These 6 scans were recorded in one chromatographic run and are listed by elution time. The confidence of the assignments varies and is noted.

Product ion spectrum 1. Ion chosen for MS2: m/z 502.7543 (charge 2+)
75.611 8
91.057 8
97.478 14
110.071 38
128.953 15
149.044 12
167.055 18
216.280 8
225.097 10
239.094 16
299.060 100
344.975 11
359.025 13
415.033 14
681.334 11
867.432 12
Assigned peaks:
y7	681.334
y9	867.432
b2	225.097
H immonium	110.071
Peptide: HSVGSGAPHR (0.90)
PTMs: none
Calculated mass: 1003.4948 Da
Cleavages seen: 3 of 9
Precursor neutral mass: 1003.494 Da
Order taken from the database: G4-R10

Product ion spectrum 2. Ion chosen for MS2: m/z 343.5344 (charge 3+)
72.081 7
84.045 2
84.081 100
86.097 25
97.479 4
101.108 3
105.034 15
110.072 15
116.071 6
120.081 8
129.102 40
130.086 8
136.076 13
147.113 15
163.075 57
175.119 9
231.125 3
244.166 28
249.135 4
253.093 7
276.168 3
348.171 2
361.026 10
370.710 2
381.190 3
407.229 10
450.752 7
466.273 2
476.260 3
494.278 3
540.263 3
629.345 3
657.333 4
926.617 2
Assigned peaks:
y1	147.113
y2	244.166
y3	407.229
y7++	450.752
b3	381.190
y1-H2O	129.102
y1-NH3	130.086
b2-NH3	249.135
a1	101.108
K-NH3 immonium	84.081
L/I immonium	86.097
H immonium	110.072
Y immonium	136.076
Peptide: KHDKLYPK (0.99)
PTMs: none
Calculated mass: 1027.5815 Da
Cleavages seen: 5 of 7
Precursor neutral mass: 1027.581 Da
Order taken from the database: H2-D3, K4-L5

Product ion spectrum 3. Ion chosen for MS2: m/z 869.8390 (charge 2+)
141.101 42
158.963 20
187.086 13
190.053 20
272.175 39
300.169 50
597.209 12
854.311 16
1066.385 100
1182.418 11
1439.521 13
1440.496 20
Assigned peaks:
y5	597.209
y7	854.311
y9	1066.385
b2	300.169
a2	272.175
Peptide: LWEEDPDQEEC[+45.9877]SGR (0.90)
PTMs: methylthio (MMTS) blocking on C11
Calculated mass: 1737.6611 Da
Cleavages seen: 4 of 13
Precursor neutral mass: 1737.663 Da
Order taken from the database: L1-W2, E3-D5, P6-D7, Q8-E9, E10-R14

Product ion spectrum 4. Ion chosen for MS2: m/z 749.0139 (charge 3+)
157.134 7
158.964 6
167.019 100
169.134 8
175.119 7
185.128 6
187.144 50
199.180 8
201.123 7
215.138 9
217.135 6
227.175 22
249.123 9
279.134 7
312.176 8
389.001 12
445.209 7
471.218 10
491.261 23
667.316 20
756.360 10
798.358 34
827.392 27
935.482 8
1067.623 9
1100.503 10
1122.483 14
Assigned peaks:
y6	756.360
y7	827.392
b6	667.316
b7	798.358
Peptide: HLSSNQMYTDAAVAYEM[+15.9949]LGK (0.60) or none of these (0.40)
Precursor neutral mass: 2244.020 Da

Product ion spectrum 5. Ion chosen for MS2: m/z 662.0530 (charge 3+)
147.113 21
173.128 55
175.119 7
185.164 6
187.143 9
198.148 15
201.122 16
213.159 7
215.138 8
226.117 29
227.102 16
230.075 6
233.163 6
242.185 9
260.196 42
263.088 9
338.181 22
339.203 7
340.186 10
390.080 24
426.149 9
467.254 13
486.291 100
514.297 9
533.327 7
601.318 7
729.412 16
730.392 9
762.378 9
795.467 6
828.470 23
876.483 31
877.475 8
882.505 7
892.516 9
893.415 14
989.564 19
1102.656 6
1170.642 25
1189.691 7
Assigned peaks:
y1	147.113
y2	260.196
y4	486.291
y5	601.318
y6	729.412
y7	876.483
y8	989.564
y9	1102.656
y10	1189.691
y14++	828.470
y15++	892.516
b2	201.122
b7	795.467
b8	882.505
y2-H2O	242.185
a2	173.128
int PQ	226.117
int PE	227.102
int PQL	339.203
int PEL	340.186
Peptide: SIKPQLQSLLFKDPELK (0.99)
PTMs: none
Calculated mass: 1983.1405 Da
Cleavages seen: 11 of 16
Precursor neutral mass: 1983.137 Da
Order taken from the database: S1-I2, P4-Q7, P14-E15

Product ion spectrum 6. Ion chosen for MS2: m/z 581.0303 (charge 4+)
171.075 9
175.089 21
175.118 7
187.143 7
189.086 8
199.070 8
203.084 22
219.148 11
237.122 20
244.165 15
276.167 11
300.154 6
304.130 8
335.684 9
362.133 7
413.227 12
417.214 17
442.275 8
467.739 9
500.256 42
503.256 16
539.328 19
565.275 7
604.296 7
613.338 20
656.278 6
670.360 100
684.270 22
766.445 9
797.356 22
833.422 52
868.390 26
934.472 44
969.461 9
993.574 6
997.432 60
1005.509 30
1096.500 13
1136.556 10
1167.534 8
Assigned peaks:
y1	175.118
y2	276.167
y3	413.227
y4	500.256
y5	613.338
y6	670.360
y6++	335.684
y7	833.422
y7++	417.214
y8	934.472
y8++	467.739
y9	1005.509
y9++	503.256
y10	1136.556
y11++	604.296
b2-H2O	199.070
b3-H2O	362.133
b6-H2O	684.270
b7-H2O	797.356
b8-H2O	868.390
b9-H2O	997.432
b10-H2O	1096.500
b11-H2O	1167.534
a2	189.086
int AM-CO	175.089
int AM	203.084
int AEV	300.154
int MAT	304.130
Peptide: ESYANHLAEVAMATYGLSHTR (0.99)
PTMs: none
Calculated mass: 2320.0906 Da
Cleavages seen: 11 of 20
Precursor neutral mass: 2320.092 Da
Order taken from the database: E1-V10

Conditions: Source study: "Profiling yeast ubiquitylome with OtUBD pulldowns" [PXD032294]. Source species: Saccharomyces cerevisiae. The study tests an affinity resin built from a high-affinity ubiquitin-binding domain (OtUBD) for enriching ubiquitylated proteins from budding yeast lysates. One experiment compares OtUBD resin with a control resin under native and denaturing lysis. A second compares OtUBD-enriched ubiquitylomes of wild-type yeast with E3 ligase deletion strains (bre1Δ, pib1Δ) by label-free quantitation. The proteins underwent trypsin digestion. Instrument for these spectra: Q Exactive.